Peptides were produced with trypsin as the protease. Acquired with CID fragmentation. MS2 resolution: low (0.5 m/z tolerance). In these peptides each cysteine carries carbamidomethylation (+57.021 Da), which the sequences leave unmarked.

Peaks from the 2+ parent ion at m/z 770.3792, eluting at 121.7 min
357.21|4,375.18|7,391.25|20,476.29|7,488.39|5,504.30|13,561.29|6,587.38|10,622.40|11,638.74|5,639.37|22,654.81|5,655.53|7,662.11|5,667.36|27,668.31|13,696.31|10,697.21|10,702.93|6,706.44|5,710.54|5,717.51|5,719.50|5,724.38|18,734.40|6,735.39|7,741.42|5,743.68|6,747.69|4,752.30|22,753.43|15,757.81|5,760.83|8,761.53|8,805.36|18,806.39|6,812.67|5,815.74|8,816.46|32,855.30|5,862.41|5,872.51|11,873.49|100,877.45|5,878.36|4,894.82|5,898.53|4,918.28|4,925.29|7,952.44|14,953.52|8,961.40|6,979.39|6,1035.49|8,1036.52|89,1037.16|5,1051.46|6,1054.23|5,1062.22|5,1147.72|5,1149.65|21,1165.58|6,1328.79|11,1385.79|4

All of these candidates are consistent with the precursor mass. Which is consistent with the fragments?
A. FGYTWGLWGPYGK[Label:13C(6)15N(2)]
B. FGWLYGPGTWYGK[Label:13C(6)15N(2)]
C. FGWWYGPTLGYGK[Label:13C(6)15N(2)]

Which one? B, FGWLYGPGTWYGK[Label:13C(6)15N(2)]. A count of matched b and y ions gives 7 for A, 18 for B and 10 for C.

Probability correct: 99%
Assigned peaks:
- y3, 375.18
- y4, 561.29
- y6, 719.50
- y7, 816.46
- y8, 873.49
- y9, 1036.52
- y10, 1149.65
- y12 2+, 697.21
- b3, 391.25
- b4, 504.30
- b5, 667.36
- b6, 724.38
- b9, 979.39
- b10, 1165.58
- b11, 1328.79
- b12, 1385.79
- y3-H2O, 357.21
- b6-H2O, 706.44
- b9-H2O, 961.40
- b10-H2O, 1147.72
- a4, 476.29
- a5, 639.37
- p-H2O 2+, 761.53
- b5 isotope, 668.31